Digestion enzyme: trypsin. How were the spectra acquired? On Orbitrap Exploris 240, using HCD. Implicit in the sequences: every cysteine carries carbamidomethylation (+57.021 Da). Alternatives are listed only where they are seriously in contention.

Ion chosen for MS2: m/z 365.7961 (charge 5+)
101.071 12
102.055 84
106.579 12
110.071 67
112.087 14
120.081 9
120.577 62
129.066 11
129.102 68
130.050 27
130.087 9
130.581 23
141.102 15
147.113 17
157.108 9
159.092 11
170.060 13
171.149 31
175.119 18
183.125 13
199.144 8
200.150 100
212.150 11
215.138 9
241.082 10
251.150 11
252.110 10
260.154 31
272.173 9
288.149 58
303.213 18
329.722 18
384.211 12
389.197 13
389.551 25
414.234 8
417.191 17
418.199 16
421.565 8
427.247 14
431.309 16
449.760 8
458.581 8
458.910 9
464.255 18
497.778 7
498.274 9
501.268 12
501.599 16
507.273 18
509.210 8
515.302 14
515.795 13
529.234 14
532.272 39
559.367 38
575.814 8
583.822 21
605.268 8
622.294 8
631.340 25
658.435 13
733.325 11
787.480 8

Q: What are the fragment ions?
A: 147.113 = y1, 303.213 = y2, 431.309 = y3, 559.367 = y4, 658.435 = y5, 329.722 = y5++, 787.480 = y6, 583.822 = y9++, 389.551 = y9+++, 427.247 = y10+++, 288.149 = b2, 417.191 = b3, 129.102 = y1-H2O, 130.087 = y1-NH3, 449.760 = y7-NH3++, 260.154 = a2, 389.197 = a3, 509.210 = int. HNQE, 101.071 = imm(Q), 102.055 = imm(E), 110.071 = imm(H), 112.087 = imm(R-NH3)

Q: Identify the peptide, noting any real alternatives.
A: RMEELHNQEVQKRK
Estimated confidence: almost certain
Not ruled out: n/a

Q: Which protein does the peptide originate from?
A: Non-POU domain-containing octamer-binding protein (NONO, Q15233), residues 325 to 338.

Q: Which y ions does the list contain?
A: y1, y2, y3, y4, y5, y6, y9 and y10.

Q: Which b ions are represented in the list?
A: b2 and b3.

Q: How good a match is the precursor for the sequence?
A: Referenced to the computed m/z of 365.7958, the error is +0.9 ppm.